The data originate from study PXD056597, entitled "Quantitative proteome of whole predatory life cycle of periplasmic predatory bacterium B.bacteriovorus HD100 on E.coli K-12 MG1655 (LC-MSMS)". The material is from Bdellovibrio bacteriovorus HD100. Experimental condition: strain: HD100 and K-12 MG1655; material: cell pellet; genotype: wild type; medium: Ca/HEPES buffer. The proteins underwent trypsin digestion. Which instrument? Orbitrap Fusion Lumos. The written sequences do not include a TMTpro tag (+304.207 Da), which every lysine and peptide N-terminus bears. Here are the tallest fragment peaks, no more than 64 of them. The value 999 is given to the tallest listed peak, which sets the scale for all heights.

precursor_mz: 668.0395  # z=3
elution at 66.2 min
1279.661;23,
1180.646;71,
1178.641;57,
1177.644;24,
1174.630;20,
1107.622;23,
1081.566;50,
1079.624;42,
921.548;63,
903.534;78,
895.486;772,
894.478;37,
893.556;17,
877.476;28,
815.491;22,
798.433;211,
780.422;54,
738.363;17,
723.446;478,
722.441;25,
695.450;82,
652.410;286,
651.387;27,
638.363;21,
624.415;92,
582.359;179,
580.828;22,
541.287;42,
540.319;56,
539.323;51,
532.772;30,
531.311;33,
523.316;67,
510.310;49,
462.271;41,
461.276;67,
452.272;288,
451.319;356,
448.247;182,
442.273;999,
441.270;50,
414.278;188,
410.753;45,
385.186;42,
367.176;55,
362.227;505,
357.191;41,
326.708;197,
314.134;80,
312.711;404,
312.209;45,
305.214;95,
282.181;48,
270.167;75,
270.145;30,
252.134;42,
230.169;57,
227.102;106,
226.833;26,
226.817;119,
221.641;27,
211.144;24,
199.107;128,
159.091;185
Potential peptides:
#1 HPLAPTWPESMK (prob. 99%)
Modifications: only the fixed ones
Bonds covered: 10 of 11
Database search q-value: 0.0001
Protein match: Activator of Hsp90 ATPase homologue 1/2-like C-terminal domain-containing protein (Bd3667, Q6MH87)
Position in protein: 248-259
Stretches of unproven order: E9-S10
Peak labels: imm W (159.091); int. PT (199.107); int. PL (211.144); b1^2+ (221.641); int. PE (227.102); int. APT-H2O (252.134); int. APT (270.145); b2^2+ (270.167); int. PLA (282.181); intact tag (305.214); int. PES (314.134); b3^2+ (326.708); b4^2+ (362.227); int. PTW-H2O (367.176); int. PTW (385.186); b5^2+ (410.753); a1 (414.278); b1 (442.273); y5^2+ (448.247); y1 (451.319); b6-H2O^2+ (452.272); b6^2+ (461.276); y6-NH3^2+ (532.772); b2 (539.323); y6^2+ (541.287); y2 (582.359); a3 (624.415); y3-H2O (651.387); b3 (652.410); a4 (695.450); b4 (723.446); y4-H2O (780.422); y4 (798.433); y5-H2O (877.476); a6 (893.556); y5 (895.486); b6-H2O (903.534); b6 (921.548); a7 (1079.624); y6 (1081.566); b7 (1107.622); y8 (1279.661)